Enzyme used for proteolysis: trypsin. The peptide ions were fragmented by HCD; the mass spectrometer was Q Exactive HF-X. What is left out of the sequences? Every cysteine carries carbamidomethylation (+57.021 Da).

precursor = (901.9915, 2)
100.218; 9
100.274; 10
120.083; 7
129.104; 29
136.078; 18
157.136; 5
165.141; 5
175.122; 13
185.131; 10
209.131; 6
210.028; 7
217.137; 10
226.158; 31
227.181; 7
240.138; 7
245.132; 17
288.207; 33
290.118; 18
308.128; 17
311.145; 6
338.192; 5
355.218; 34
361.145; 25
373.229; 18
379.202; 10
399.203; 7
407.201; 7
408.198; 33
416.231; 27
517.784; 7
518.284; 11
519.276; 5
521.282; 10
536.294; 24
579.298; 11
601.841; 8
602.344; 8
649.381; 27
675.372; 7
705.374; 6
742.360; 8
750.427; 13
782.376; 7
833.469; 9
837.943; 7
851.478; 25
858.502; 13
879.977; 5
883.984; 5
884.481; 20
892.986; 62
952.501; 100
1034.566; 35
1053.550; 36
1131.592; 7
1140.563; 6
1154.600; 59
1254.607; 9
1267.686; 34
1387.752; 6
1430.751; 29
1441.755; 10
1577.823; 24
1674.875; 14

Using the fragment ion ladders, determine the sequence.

Precursor neutral mass is 1801.968 Da (m/z 901.9915, charge state 2+).

From the C-terminus, the y series, with water plus one proton (19.018) as its origin:
y1 175.122: +156.104 = R
y 416.231: +241.109 = residues left unassigned
y 579.298: +163.067 = Y
y 742.360: +163.062 = Y
y 952.501: +210.141 = a mass that would fit L/I + P
y 1053.550: +101.049 = T
y 1154.600: +101.050 = T
y 1267.686: +113.086 = L/I
y 1430.751: +163.065 = Y
y 1577.823: +147.072 = F
y 1674.875: +97.052 = P
The whole peptide (MH+) lies 128.10 above the last y ion, matching K

Beginning at a proton (1.007), read the b ions from the N-terminus:
b2 226.158: +225.151 = a mass that would fit K + P
b3 373.229: +147.071 = F
b4 536.294: +163.065 = Y
b5 649.381: +113.087 = L/I
b6 750.427: +101.046 = T
b7 851.478: +101.051 = T
b 1387.752: +536.274 = residues left unassigned

The steps fix KPFYLTT[210.141]YY[241.109]R, where a mass stands for residues that they leave open. Each L may be isoleucine.

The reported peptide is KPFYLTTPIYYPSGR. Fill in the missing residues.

PI weighs 210.137, for the gap of 210.141.
PSG weighs 241.106, for the gap of 241.109.
Whole peptide: calculated 1801.940 Da, measured 1801.968.

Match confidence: 0.99
Labelled peaks:
ion	m/z
F immonium	120.083
Y immonium	136.078
y1	175.122
b2-NH3	209.131
int(PF-CO)	217.137
b2	226.158
int(PF)	245.132
int(FY)	311.145
b3-H2O	355.218
b3	373.229
y4-NH3	399.203
int(PFY)	408.198
y4	416.231
b4-H2O	518.284
int(PFYL)	521.282
b4	536.294
y5	579.298
b5	649.381
y6	742.360
b6	750.427
b7-H2O	833.469
y14++	837.943
b7	851.478
parent-H2O++	892.986
y8	952.501
y9	1053.550
y10	1154.600
y11	1267.686
b11	1387.752
y12	1430.751
y13	1577.823
y14	1674.875